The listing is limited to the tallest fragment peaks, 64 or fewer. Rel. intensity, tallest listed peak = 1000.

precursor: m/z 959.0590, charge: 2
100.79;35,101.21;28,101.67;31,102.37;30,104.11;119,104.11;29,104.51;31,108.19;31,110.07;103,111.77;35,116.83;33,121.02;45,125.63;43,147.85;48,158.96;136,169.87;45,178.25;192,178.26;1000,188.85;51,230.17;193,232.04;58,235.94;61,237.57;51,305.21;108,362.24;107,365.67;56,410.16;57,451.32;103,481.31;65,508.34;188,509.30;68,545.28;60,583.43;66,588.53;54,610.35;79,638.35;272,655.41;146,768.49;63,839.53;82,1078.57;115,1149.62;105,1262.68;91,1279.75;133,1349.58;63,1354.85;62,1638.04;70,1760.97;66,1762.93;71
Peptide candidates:
1) (+304.21)-GFEPTLEALFGK(+304.21): 0.99
Elemental formula: C78[13C]14H143N15[15N]4O24; Theoretical neutral mass: 1916.0904 Da; Matched intensity: 36%; Cleavages seen: 8 of 11; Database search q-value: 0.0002; From protein: Apolipoprotein B-100 (Apob, E9Q414); Species: Mus musculus; Measured neutral mass: 1916.103 Da; Order not shown by the fragments: P4-E7
Peak annotations: 638.35 b3, 508.34 y2, 655.41 y3, 1279.75 y9, 1078.57 b7, 305.21 tag ion, 362.24 b1, 1149.62 b8, 451.32 y1, 1262.68 b9, 839.53 y5, 610.35 a3, 509.30 b2, 481.31 a2, 768.49 y4

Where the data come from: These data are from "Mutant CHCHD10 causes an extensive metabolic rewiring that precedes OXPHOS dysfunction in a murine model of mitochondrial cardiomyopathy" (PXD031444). Taxonomy: Mus musculus. Sample conditions: material: heart. Enzyme: trypsin. Instrument used: Orbitrap Fusion Lumos. Fragmentation used: HCD.